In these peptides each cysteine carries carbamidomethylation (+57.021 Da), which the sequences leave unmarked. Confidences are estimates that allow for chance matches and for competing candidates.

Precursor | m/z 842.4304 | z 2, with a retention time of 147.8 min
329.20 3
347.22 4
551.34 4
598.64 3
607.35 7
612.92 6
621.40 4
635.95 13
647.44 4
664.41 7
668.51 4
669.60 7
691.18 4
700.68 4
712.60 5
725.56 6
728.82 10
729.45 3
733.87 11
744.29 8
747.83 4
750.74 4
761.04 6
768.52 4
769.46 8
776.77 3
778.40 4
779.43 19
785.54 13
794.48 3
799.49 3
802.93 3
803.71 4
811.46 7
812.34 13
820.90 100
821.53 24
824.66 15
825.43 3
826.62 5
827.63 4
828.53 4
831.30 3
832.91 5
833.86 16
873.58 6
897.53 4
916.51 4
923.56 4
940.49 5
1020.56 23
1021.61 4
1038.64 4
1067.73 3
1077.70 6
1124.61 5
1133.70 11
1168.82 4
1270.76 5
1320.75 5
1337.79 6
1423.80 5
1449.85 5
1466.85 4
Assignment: (carb)-ALGEHLFEHFIEAK
Chance of being right: 85%
Next best: something unlisted [15%]
Modified residues: carbamylation on the N-terminus; Molecular formula: C78H114N20O22; Calculated monoisotopic mass: 1682.8417 Da; Mass error: +2.7 ppm; Explained intensity: 31%; Cleavages seen: 11 of 13; Protein: Glutamine synthetase (glnA, P12425); Residues: 408-421; Observed mass: 1682.846 Da; Order not shown by the fragments: G3-E4, F10-I11
Interpreted peaks:
y_3-18 329.20
y_3 347.22
b_5 551.34
y_5 607.35
y_10(2+) 635.95
b_6 664.41
y_12(2+) 728.82
b_12(2+) 733.87
b_13(2+) 769.46
y_13(2+) 785.54
b_7 811.46
y_7 873.58
b_8 940.49
y_8 1020.56
y_8 M+1 1021.61
b_9 1077.70
y_9 1133.70
y_10 1270.76
b_11 1337.79
b_12 1466.85

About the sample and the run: Biological source: Bacillus subtilis subsp. subtilis str. 168. enzyme=trypsin. The technique used to fragment the peptides was CID. Fragments were measured at unit resolution, so match them within 0.5 m/z.